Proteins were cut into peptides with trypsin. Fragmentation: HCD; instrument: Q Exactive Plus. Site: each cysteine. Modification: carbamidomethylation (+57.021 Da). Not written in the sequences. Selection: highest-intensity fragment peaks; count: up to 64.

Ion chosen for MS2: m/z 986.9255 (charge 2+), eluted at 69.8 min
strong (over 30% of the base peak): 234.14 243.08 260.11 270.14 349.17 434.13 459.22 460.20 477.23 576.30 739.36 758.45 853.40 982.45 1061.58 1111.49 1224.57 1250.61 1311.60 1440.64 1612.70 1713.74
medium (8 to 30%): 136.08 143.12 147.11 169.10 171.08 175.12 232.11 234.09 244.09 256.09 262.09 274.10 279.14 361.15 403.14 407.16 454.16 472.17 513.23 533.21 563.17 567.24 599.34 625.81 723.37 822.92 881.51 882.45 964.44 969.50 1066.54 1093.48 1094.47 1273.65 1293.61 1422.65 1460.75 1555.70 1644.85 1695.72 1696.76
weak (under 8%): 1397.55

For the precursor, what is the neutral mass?
The expression (m/z − 1.00728) × 2 evaluates to 1971.836 Da.

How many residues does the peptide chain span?
A total of 17 residues.

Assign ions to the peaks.
y1 +K at 147.11, y2 +S at 234.14, y3 +D at 349.17, y4 +Q at 477.23, y5 +V at 576.30, y6 +Y at 739.36, y7 +N at 853.40, y8 +E at 982.45, y9 +E at 1111.49, y10 +L at 1224.57, y11 +S at 1311.60, y12 +E at 1440.64, y14 +GN[Deamidated] at 1612.70, y15 +T at 1713.74, b2 +VC at 260.11, b3 +T at 361.15, b5 +GN[Deamidated] at 533.21, b12 at 1397.55, y4-H2O at 459.22, y4-NH3 at 460.20, y8-H2O at 964.44, y9-H2O at 1093.48, y9-NH3 at 1094.47, y15-H2O at 1695.72, a2 at 232.11, internal CT-CO at 234.09, internal EN at 244.09, internal TGN[Deamidated]-H2O at 256.09, internal CT at 262.09, internal TGN[Deamidated] at 274.10, internal TGN[Deamidated]E at 403.14, internal CTGN[Deamidated] at 434.13, imm. Y at 136.08

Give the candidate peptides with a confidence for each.
VCTGN[Deamidated]ESLEENYVQDSK
Est. probability: 98%

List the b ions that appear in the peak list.
b2, b3, b5 and b12.

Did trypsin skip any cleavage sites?
No site was missed.